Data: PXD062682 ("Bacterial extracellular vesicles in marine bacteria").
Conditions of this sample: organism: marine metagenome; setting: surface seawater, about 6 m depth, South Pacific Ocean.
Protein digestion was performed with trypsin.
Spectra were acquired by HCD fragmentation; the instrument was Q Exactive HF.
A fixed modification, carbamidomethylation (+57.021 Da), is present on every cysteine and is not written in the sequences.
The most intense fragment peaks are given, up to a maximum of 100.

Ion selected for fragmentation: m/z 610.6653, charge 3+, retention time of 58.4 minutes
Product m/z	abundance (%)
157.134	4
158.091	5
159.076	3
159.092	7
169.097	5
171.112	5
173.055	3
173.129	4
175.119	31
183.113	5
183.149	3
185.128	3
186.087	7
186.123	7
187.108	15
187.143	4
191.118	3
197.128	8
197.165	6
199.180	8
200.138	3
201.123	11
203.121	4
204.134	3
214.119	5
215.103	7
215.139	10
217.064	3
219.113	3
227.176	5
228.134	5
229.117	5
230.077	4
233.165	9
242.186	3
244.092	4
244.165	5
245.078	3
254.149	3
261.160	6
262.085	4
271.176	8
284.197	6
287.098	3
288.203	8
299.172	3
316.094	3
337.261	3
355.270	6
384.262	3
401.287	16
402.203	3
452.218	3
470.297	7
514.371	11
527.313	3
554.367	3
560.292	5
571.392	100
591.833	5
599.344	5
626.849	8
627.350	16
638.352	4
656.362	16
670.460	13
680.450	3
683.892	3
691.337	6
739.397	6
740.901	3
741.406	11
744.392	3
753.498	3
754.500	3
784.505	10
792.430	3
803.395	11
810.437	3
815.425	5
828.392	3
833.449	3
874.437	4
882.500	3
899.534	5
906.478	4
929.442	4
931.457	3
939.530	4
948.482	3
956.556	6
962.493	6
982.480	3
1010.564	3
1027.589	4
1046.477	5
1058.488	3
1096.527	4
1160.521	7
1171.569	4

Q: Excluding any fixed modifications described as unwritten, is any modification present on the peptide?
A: Yes. The peptide carries the following: oxidation on M7.

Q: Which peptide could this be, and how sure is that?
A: KLLDEGM(ox)AGDNVGLLLR (99%)

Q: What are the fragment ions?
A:
  158.09 y1-NH3
  171.11 int GL
  173.06 int GD
  175.12 y1
  186.12 int NV-CO
  199.18 int LL-CO
  201.12 int LD-CO
  214.12 int NV
  227.18 int LL
  229.12 int LD
  230.08 int DN
  242.19 b2
  244.09 int AGD
  245.08 int DE
  271.18 y2-NH3
  284.20 int GLL
  287.10 int GDN
  288.20 y2
  337.26 b3-H2O
  355.27 b3
  384.26 y3-NH3
  401.29 y3
  402.20 b7²⁺
  470.30 b4
  514.37 y4
  554.37 y5-NH3
  571.39 y5
  599.34 b5
  638.35 b6-H2O
  656.36 b6
  670.46 y6
  739.40 b7-CH4SO
  784.51 y7
  803.40 b7
  810.44 b8-CH4SO
  874.44 b8
  882.50 y8-NH3
  899.53 y8
  931.46 b9
  939.53 y9-NH3
  956.56 y9
  982.48 b10-CH4SO
  1010.56 y10-NH3
  1027.59 y10
  1046.48 b10
  1096.53 b11-CH4SO
  1160.52 b11

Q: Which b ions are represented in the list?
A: b2, b3, b4, b5, b6, b7, b8, b9, b10 and b11.

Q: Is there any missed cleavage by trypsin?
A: missed=1; after K1.

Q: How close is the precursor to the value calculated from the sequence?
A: Expected m/z 610.6645; deviation +1.3 ppm.